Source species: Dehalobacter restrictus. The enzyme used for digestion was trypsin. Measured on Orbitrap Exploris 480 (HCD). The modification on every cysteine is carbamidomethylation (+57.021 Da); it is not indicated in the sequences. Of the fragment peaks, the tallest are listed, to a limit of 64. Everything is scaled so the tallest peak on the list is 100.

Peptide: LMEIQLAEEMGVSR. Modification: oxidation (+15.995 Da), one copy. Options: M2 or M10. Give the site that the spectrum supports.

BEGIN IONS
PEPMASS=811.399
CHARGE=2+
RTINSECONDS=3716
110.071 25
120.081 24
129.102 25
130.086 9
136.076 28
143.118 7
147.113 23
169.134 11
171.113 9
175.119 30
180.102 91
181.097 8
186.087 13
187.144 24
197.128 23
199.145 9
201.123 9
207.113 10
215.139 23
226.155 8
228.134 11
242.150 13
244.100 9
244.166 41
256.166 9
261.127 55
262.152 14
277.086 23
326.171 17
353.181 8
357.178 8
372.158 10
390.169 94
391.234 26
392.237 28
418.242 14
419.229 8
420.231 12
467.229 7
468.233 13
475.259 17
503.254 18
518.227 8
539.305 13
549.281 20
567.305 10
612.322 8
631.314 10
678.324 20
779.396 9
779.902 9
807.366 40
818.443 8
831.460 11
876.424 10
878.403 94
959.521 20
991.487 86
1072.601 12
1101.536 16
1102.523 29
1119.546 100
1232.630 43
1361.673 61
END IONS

For b3 at 390.169, y8 at 878.403 and y10 at 1119.546, M2 gives a match and placement on M10 gives none. The site turns out to be M2: LM(ox)EIQLAEEMGVSR.

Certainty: almost certain
Peak annotations: 1119.546 (y10), 878.403 (y8), 390.169 (b3), 991.487 (y9), 1361.673 (y12), 261.127 (b2), 1232.630 (y11), 807.366 (y7), 175.119 (y1), 1102.523 (y10-NH3), 197.128 (b2-CH4SO), 277.086 (int(M(ox)E)), 678.324 (y6), 549.281 (y5), 503.254 (b4), 326.171 (b3-CH4SO), 475.259 (a4), 1101.536 (y10-H2O), 418.242 (y4), 262.152 (y2), 242.150 (int(IQ)), 631.314 (b5), 372.158 (b3-H2O), 779.902 (p-CH4SO++ iso1), 779.396 (p-CH4SO++), 518.227 (int(M(ox)EIQ))